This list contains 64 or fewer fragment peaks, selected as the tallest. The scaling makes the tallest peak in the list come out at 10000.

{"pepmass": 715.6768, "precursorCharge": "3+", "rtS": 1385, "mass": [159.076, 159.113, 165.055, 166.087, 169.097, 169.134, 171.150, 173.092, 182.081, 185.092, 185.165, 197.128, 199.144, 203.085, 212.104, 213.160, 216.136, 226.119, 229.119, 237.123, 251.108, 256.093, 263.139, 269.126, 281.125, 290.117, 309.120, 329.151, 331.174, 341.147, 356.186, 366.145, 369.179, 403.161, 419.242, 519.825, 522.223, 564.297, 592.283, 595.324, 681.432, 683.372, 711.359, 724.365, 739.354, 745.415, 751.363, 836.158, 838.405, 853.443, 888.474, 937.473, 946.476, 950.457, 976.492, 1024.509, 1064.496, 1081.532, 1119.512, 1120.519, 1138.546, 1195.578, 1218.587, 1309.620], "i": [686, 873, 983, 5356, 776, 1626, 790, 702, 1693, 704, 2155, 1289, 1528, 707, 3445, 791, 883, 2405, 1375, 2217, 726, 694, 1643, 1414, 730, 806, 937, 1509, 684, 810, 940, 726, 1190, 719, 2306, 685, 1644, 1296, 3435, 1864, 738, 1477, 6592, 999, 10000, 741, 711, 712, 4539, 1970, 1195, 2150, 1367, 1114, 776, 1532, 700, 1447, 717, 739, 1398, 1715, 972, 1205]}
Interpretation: SSRGGFFPNGGGSVNERTTAF
Confidence: near certain
Mods: none; Formula: C92H137N29O31; Error: +2.3 ppm; Intensity explained: 52%; Bond coverage: 14 of 20; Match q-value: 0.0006; Protein: Uncharacterized protein (NITMOv2_1266, A0A0K2G9Z6); Location: 156-176
Fragment matches:
  739.35 b7
  711.36 a7
  166.09 y1
  838.41 y7
  212.10 internal PN
  592.28 b6
  237.12 y2
  937.47 y8
  595.32 y5
  1195.58 y12
  1024.51 y9
  1081.53 y10
  269.13 internal PNG
  1138.55 y11
  1309.62 y13
  950.46 b9
  724.37 y6
  173.09 internal TA
  1064.50 b11
  331.17 b3

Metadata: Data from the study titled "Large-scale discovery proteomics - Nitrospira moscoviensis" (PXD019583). Taxon: Nitrospira moscoviensis. Enzyme: chymotrypsin. The experiment used Q Exactive as its mass spectrometer.